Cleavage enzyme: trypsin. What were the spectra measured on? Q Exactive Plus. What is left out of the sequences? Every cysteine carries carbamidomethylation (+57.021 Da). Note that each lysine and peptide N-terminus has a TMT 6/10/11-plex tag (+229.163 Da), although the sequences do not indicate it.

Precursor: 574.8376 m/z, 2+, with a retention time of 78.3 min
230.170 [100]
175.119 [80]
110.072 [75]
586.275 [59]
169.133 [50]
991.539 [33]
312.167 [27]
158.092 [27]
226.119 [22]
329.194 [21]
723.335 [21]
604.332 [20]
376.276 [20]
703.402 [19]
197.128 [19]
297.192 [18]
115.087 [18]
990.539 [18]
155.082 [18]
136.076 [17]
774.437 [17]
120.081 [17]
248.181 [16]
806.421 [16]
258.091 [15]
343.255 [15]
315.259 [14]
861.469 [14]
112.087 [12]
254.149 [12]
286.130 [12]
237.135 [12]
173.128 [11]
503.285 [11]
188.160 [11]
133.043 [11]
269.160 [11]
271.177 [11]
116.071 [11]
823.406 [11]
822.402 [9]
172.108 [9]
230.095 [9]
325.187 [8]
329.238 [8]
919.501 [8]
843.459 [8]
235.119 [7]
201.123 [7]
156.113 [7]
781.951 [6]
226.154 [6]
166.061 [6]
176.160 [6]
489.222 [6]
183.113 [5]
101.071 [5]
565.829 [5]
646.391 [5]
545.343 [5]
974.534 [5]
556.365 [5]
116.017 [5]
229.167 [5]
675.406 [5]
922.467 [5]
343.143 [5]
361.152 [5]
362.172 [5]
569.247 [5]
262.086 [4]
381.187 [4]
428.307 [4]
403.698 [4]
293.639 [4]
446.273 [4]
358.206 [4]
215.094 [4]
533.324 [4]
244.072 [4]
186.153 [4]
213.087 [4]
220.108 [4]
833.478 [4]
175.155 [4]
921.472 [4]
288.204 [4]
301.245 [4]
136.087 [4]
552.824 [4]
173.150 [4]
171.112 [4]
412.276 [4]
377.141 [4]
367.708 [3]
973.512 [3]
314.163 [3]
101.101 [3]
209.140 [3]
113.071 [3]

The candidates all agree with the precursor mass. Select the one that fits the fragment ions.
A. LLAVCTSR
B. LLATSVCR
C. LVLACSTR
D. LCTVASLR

Choose D, LCTVASLR.

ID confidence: confident
Peak assignments: {"tag ion": 230.170, "y1": 175.119, "y1-NH3": 158.092, "b3": 604.332, "b4": 703.402, "b5": 774.437, "y7": 806.421, "b1": 343.255, "a1": 315.259, "b6": 861.469, "Imm-R-NH3": 112.087, "b2": 503.285, "Imm-C(cam)": 133.043, "y2-NH3": 271.177, "b6-H2O": 843.459, "precursor-H2O²⁺": 565.829, "y6": 646.391, "y5": 545.343, "a4": 675.406, "internal CTV-H2O": 343.143, "internal CTV": 361.152, "y4": 446.273, "y3-NH3": 358.206, "a6": 833.478, "y2": 288.204}